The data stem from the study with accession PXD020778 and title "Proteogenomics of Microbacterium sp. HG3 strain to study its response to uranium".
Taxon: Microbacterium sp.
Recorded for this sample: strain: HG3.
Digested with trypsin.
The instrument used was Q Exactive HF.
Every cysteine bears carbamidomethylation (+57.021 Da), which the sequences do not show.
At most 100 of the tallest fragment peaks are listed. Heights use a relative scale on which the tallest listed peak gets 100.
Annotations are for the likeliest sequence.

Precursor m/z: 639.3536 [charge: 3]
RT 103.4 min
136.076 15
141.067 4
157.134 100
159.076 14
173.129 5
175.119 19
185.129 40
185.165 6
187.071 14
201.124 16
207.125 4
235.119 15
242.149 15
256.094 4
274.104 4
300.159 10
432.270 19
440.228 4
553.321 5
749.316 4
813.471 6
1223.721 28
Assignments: a2 157.134 | b2 185.129 | y3 432.270 | y1 175.119 | internal SL 201.124 | b3 242.149 | internal GE 187.071 | internal GE-CO 159.076 | y7-NH3 813.471 | internal SL-CO 173.129 | internal GES 274.104 | internal GES-H2O 256.094
Candidates:
  ALGESLSDTVLGLIDRTR (tentative, 60%)